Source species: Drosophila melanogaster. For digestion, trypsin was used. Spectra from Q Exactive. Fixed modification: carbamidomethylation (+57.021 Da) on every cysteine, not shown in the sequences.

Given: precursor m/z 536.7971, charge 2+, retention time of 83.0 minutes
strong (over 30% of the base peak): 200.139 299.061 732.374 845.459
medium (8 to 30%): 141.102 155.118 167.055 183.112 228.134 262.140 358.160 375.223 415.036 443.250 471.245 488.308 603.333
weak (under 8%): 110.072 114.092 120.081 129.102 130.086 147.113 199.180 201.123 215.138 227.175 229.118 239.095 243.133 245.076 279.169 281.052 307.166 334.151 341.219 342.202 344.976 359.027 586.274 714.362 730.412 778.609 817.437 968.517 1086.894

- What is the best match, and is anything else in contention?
  NIIEDILDK (confidence 99%)

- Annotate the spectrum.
  129.10: y1-H2O+
130.09: y1-NH3+
147.11: y1+
199.18: internal-II-CO
200.14: a2+
201.12: internal-DI-CO
215.14: internal-IE-CO
227.18: internal-II
228.13: b2+
229.12: internal-DI
243.13: internal-IE
245.08: internal-ED
262.14: y2+
341.22: b3+
342.20: internal-DIL
358.16: internal-IED
375.22: y3+
471.25: internal-IIED
488.31: y4+
603.33: y5+
714.36: y6-H2O+
732.37: y6+
845.46: y7+